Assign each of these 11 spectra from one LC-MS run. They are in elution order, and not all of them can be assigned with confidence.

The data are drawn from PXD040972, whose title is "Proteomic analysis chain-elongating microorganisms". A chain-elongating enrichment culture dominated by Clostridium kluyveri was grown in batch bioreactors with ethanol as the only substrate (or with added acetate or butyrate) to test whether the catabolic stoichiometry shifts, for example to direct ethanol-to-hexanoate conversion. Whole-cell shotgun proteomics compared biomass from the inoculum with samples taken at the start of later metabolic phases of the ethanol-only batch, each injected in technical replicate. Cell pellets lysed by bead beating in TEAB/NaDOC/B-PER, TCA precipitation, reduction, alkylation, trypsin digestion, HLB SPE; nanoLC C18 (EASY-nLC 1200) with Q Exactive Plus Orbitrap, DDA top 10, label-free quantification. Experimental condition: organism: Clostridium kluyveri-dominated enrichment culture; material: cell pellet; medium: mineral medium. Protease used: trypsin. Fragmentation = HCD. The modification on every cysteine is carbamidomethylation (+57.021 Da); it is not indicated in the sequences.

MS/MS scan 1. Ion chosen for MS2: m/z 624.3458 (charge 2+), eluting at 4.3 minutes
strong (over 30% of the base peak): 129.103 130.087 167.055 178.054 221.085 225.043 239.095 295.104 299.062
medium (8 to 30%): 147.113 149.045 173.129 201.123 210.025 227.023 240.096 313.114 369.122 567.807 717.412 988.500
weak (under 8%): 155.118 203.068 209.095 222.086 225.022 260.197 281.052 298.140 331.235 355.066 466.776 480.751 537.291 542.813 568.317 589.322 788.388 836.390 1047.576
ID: LSDSKKEEAIK (confident, 99%)
Peak identities: y1-H2O 129.103; y1-NH3 130.087; y1 147.113; y10++ 567.807; b9 988.500; a2 173.129; y6 717.412; b2 201.123; y5 589.322; y9 1047.576; y3 331.235; y2 260.197; b3-H2O 298.140; y8++ 466.776

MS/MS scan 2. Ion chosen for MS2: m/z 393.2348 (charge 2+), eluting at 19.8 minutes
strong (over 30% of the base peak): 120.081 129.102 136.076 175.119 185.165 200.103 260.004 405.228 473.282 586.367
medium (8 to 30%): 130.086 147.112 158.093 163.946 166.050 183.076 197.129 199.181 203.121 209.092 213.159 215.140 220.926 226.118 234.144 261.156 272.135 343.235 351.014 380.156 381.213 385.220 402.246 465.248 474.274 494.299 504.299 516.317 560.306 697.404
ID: AQLALNR (likely, 80%)
Peak identities: y5 586.367; y1 175.119; y4 473.282; b2 200.103; b2-NH3 183.076; y3 402.246; y6-NH3 697.404; y1-NH3 158.093; y3-NH3 385.220; y2-NH3 272.135

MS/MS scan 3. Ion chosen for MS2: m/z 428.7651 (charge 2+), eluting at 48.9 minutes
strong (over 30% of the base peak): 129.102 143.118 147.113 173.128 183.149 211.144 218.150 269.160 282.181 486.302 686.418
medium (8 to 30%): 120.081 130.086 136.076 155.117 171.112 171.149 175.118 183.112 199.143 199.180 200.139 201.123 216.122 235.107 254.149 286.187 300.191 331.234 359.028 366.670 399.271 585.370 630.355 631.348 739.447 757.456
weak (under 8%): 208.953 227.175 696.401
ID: not identified

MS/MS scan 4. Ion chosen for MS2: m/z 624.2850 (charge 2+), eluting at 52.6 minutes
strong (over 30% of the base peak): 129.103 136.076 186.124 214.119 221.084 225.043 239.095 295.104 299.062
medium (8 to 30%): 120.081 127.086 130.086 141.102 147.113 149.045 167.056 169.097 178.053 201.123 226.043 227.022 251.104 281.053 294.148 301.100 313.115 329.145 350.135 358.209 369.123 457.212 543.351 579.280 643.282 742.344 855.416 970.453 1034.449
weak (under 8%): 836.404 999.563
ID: no peptide assigned

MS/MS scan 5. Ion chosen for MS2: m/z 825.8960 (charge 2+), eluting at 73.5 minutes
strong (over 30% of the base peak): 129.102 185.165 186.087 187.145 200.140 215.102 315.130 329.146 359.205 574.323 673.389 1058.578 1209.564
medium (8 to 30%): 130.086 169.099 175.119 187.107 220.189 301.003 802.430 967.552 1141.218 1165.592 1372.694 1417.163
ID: VDNIDEYEVGQEIK (probable, 90%)
Peak identities: b3 329.146; y10 1209.564; internal GQE 315.130; y5 574.323; b2 215.102; y6 673.389; y1-H2O 129.102; y7 802.430; y1-NH3 130.086; a2 187.107

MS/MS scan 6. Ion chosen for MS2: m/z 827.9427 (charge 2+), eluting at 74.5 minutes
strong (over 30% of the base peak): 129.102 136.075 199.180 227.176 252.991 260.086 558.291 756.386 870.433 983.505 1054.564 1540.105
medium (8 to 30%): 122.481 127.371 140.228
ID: LILCTAINPTPAGEGK (probable, 90%)
Peak identities: y6 558.291; b2 227.176; a2 199.180; y1-H2O 129.102; y9 870.433; y10 983.505; y8 756.386; y11 1054.564

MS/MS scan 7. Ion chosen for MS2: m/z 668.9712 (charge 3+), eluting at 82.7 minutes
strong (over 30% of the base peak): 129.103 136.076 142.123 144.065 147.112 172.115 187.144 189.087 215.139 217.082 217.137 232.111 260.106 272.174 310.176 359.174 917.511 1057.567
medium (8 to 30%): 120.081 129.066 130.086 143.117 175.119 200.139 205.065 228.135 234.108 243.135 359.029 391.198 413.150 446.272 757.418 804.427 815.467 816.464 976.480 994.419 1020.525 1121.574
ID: unknown

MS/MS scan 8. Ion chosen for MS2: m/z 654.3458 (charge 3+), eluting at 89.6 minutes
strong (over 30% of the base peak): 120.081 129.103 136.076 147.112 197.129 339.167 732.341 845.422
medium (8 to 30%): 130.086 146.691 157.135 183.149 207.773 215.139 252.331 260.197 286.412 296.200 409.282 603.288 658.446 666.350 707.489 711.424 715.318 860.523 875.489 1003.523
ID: KGVSCAEIIEYTHNVLK (probable, 90%)
Peak identities: Imm-Y 136.076; y1-H2O 129.103; y1 147.112; b8 845.422; b7 732.341; y8 1003.523; y1-NH3 130.086; y2 260.197; b6 603.288; y6 711.424; b7-NH3 715.318

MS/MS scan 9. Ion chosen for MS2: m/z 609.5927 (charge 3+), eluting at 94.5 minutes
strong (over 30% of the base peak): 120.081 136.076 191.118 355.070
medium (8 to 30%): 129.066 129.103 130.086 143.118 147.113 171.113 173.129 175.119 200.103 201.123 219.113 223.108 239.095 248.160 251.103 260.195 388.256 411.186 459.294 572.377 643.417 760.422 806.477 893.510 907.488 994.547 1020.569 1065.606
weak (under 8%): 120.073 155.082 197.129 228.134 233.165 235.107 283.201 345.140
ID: unidentified

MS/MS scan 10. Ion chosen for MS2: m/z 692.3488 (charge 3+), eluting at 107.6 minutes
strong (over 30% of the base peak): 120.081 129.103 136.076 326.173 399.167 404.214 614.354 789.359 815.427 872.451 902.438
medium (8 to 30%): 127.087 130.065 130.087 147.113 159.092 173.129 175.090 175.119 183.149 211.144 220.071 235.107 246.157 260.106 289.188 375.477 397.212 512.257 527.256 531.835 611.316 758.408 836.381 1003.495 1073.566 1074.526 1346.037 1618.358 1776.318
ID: DFKPDWIVAMGGGSPIDAAK (confident, 99%)
Peak identities: y10 872.451; Imm-F 120.081; b7 902.438; y6 614.354; y1-H2O 129.103; b6 789.359; internal PID 326.173; y9 815.427; internal PDW 399.167; y4 404.214; y1-NH3 130.087; internal PI-CO 183.149; y11 1003.495; y1 147.113; y8 758.408; y3 289.188; Imm-W 159.092; y12 1074.526; a2 235.107; internal AMG 260.106; internal PI 211.144; internal PIDA 397.212; internal PDWIV 611.316

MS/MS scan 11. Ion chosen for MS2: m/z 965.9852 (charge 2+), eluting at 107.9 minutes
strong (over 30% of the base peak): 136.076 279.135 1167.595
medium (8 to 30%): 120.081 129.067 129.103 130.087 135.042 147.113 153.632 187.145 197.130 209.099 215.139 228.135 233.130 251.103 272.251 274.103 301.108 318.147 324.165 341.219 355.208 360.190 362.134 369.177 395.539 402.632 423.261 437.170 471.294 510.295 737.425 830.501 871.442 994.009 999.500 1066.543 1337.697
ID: LTYSEGITVDDLNSYLK (confident, 99%)
Peak identities: Imm-Y 136.076; y10 1167.595; y12 1337.697; y9 1066.543; y1-H2O 129.103; internal LN 228.135; b2 215.139; y1 147.113; b3-H2O 360.190; y6 737.425; y4 510.295; a2 187.145; y1-NH3 130.087; b2-H2O 197.130; internal SEG 274.103; internal YSEG 437.170; y3 423.261; internal YS 251.103